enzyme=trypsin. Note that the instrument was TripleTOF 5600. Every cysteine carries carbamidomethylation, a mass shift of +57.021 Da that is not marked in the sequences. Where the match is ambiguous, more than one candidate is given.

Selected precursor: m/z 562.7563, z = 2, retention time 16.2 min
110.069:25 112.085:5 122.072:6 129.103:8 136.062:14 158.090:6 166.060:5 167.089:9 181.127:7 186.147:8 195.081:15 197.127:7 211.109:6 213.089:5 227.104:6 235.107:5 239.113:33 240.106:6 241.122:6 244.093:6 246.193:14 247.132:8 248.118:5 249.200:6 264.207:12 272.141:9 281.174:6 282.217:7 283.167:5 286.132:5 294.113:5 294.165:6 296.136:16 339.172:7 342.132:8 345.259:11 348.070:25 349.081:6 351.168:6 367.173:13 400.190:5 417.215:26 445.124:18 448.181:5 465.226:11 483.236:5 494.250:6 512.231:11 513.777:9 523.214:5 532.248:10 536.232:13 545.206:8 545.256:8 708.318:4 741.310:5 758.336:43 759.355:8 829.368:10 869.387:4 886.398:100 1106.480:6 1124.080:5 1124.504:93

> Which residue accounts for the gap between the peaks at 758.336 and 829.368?
Gap 71.032: alanine (A), residue mass 71.037.

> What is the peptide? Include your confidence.
THGAPEDQNR (secure, 99%)

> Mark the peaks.
y8 at 886.398, precursor at 1124.504, y6 at 758.336, b2 at 239.113, y3 at 417.215, Imm-H at 110.069, b3 at 296.136, b4 at 367.173, y9²⁺ at 512.231, y7 at 829.368, y4 at 532.248, y2-NH3 at 272.141, int DQ at 244.093, y1-NH3 at 158.090, int PE at 227.104, y3-NH3 at 400.190, y6-NH3 at 741.310, y8-NH3 at 869.387

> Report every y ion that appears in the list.
y3, y4, y6, y7, y8 and y9.

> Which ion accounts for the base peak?
Ion: y8. m/z: 886.398. Corresponds to the last 8 residues (GAPEDQNR), charge 1+.